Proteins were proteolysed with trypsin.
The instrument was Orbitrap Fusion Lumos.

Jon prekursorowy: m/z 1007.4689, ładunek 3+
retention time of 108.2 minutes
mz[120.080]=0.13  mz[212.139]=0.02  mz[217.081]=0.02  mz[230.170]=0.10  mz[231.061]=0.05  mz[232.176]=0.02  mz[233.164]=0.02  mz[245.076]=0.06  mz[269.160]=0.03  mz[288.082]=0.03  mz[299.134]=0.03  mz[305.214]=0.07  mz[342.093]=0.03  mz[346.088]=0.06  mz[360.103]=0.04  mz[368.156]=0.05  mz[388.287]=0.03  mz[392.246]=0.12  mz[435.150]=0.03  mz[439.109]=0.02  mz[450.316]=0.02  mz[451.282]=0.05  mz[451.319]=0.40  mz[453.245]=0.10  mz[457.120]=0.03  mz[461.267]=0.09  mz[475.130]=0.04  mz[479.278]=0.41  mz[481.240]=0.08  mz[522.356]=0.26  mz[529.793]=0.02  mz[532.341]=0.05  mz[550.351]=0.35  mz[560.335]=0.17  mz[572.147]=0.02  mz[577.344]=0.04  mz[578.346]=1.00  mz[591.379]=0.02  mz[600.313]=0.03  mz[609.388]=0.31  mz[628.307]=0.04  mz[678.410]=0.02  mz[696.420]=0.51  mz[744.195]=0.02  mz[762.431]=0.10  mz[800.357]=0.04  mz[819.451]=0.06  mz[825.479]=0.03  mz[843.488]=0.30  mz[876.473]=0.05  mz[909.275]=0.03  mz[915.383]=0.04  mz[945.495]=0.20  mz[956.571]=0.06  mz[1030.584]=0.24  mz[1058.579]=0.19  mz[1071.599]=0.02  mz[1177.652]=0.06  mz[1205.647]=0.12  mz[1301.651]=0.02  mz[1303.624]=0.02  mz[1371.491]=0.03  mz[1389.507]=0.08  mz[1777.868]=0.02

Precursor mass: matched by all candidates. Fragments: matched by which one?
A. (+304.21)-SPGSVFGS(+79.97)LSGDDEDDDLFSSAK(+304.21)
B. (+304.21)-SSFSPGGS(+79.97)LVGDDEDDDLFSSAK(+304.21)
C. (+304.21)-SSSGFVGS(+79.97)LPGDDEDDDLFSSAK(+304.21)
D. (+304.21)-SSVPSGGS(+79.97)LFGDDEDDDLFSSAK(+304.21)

D - (+304.21)-SSVPSGGS(+79.97)LFGDDEDDDLFSSAK(+304.21).

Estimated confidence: confident
Annotated peaks: imm. F 120.080, internal DE-CO 217.081, internal DD 231.061, internal DE 245.076, internal GDD 288.082, internal PSGG 299.134, whole tag 305.214, internal DDE-H2O 342.093, internal DDD 346.088, internal DDE 360.103, b1 392.246, internal FGDD 435.150, a2 451.282, y1 451.319, b2-H2O 461.267, internal DDED 475.130, b2 479.278, y2 522.356, a3 550.351, b3-H2O 560.335, b3 578.346, y3-H2O 591.379, y3 609.388, y4-H2O 678.410, y4 696.420, b5 762.431, b6 819.451, y5-H2O 825.479, y5 843.488, b7 876.473, b8-H3PO4 945.495, y6 956.571, b9-H3PO4 1058.579, y7 1071.599, b10-H3PO4 1205.647, y9 1301.651, b10 1303.624